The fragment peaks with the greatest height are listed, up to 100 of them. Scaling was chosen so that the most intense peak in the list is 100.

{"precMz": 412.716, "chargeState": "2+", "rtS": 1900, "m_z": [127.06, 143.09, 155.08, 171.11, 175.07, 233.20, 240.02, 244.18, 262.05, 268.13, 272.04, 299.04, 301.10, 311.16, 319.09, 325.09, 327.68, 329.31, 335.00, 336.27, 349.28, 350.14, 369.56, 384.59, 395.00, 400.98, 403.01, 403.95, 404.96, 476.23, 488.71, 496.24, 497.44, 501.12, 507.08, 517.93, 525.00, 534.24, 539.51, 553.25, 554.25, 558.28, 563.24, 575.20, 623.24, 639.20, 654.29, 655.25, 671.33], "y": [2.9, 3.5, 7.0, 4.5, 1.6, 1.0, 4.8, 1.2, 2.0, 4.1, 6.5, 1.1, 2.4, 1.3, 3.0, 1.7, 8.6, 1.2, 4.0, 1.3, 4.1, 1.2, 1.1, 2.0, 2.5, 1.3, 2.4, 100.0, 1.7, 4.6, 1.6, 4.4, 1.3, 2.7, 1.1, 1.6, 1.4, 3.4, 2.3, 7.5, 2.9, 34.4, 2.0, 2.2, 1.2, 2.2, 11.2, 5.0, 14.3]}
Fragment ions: 349.28 (y3), 496.24 (y4), 553.25 (y5), 654.29 (y6), 327.68 (y6 2+), 171.11 (b2), 272.04 (b3), 476.23 (b5), 563.24 (b6), 143.09 (a2), 403.95 (p-H2O 2+), 350.14 (y3 isotope), 497.44 (y4 isotope), 554.25 (y5 isotope), 655.25 (y6 isotope)
Interpretation: GLTGFSSR
Reliability: near certain, 99%
Elemental formula: C35H57N11O12
Intensity explained: 58%
Backbone bonds with an ion: 5 of 7
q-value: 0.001
Protein match: Keratin, type II cuticular Hb5 (Krt85, Q9Z2T6)
Residues: 47-54
Protein's organism: Mus musculus

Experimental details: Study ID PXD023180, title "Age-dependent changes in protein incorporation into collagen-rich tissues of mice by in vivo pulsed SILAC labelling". The biological material was derived from Mus musculus. The sample: treatment: pulsed SILAC heavy lysine diet. Cleavage enzyme: trypsin. Frag. method: CID. Fragment m/z values are accurate only to about 0.5.